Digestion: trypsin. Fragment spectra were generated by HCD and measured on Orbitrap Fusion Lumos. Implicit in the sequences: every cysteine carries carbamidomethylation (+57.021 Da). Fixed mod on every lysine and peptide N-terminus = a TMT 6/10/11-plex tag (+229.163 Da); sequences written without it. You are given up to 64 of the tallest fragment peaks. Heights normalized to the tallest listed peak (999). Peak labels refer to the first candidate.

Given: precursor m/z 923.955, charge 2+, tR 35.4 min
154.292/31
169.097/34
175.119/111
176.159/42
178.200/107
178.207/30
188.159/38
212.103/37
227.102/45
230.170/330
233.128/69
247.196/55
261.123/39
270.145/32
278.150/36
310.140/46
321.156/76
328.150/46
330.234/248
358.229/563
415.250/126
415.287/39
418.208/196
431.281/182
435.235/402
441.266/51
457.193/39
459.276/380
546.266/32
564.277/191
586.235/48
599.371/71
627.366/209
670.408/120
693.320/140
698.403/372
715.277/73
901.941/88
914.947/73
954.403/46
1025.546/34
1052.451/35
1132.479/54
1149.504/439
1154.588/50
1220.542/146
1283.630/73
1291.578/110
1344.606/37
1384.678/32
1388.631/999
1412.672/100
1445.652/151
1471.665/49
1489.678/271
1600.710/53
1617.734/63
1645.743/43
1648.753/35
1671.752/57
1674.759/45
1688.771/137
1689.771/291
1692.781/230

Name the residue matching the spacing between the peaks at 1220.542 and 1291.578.
Observed difference: 71.036. Matching residue: alanine (A). Residue mass: 71.037.

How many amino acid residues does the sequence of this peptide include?
Its length is 14 residues.

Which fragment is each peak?
175.119: y1, 435.235: y3, 564.277: y4, 693.320: y5, 1052.451: y8, 1149.504: y9, 1220.542: y10, 1291.578: y11, 1388.631: y12, 1489.678: y13, 358.229: b1, 459.276: b2, 627.366: b4, 698.403: b5, 1025.546: b8, 1154.588: b9, 1283.630: b10, 1412.672: b11, 321.156: y2-NH3, 418.208: y3-NH3, 546.266: y4-H2O, 1132.479: y9-NH3, 1471.665: y13-H2O, 441.266: b2-H2O, 330.234: a1, 431.281: a2, 599.371: a4, 670.408: a5, 1384.678: a11, 914.947: prec-H2O 2+, 169.097: internal-PA, 227.102: internal-PE, 233.128: internal-PY-CO, 261.123: internal-PY, 270.145: internal-TPA, 310.140: internal-PET-H2O, 328.150: internal-PET, 457.193: internal-PETE, 586.235: internal-PETEE, 715.277: internal-PETEEE, 230.170: cleaved tag

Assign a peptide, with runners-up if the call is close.
QTPAAPETEEEPYR
Reliability: confident
Next best: -

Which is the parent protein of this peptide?
Metaxin-1 (Mtx1, P47802), residues 254 to 267.

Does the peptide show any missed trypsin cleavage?
No site was missed.

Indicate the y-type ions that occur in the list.
y1, y3, y4, y5, y8, y9, y10, y11, y12 and y13.

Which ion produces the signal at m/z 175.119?
mz=175.119; ion=y1; description=the last residue (R), charge 1+